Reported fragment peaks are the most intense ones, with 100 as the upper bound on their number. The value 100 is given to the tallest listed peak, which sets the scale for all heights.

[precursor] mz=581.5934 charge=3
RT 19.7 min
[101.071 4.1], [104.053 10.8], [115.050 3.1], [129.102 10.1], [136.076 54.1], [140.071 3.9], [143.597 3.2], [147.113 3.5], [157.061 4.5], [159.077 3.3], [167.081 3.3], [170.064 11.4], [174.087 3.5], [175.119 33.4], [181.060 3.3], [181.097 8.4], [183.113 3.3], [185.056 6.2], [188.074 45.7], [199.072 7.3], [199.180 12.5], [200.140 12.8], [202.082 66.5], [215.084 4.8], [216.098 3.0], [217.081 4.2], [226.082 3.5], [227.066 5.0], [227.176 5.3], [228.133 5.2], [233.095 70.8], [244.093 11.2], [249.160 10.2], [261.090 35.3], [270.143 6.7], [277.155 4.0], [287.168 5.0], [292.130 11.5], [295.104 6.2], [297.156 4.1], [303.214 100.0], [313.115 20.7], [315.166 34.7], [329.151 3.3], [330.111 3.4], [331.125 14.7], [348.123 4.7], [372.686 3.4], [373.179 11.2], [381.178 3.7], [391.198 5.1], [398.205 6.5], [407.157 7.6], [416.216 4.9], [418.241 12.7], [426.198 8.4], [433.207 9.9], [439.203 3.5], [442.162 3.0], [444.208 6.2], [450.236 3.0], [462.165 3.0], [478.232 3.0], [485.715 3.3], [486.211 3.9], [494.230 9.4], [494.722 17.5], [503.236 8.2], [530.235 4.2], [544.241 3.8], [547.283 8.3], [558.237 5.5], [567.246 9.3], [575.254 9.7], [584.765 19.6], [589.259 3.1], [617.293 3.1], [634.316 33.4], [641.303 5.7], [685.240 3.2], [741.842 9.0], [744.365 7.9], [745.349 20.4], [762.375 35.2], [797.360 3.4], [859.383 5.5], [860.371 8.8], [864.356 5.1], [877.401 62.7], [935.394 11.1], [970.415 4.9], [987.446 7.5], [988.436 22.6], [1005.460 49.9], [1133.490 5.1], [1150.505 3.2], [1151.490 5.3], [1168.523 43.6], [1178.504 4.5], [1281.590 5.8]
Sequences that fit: {"MESNLYQDQSEDKR": "99%"}
PTMs: none
Monoisotopic mass: 1741.7577 Da
Mass error: +0.4 ppm
Cleavages seen: 12 of 13
Measured neutral mass: 1741.758 Da
Residues whose order the peaks leave open: M1-E2
Matched peaks:
175.12  y1
303.21  y2
418.24  y3
547.28  y4
634.32  y5
762.38  y6
877.40  y7
439.20  y7²⁺
1005.46  y8
503.24  y8²⁺
1168.52  y9
584.77  y9²⁺
641.30  y10²⁺
741.84  y12²⁺
261.09  b2
348.12  b3
462.17  b4
575.25  b5
143.60  y2-NH3²⁺
617.29  y5-NH3
744.37  y6-H2O
745.35  y6-NH3
372.69  y6-H2O²⁺
373.18  y6-NH3²⁺
859.38  y7-H2O
860.37  y7-NH3
987.45  y8-H2O
988.44  y8-NH3
494.23  y8-H2O²⁺
494.72  y8-NH3²⁺
1150.51  y9-H2O
1151.49  y9-NH3
797.36  y13-H2O²⁺
330.11  b3-H2O
233.10  a2
174.09  internal SN-CO
199.07  internal ES-H2O
200.14  internal NL-CO
202.08  internal SN
216.10  internal QS
217.08  internal ES
228.13  internal NL
244.09  internal QD
249.16  internal LY-CO
277.16  internal LY
292.13  internal YQ
297.16  internal SNL-H2O
313.12  internal ESN-H2O
315.17  internal SNL
331.13  internal ESN
391.20  internal NLY
407.16  internal YQD
444.21  internal ESNL
478.23  internal SNLY
101.07  imm Q
104.05  imm M
136.08  imm Y

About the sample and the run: Sample conditions: run type: standard. The fragmentation method was HCD. The sample consists of synthetic peptides.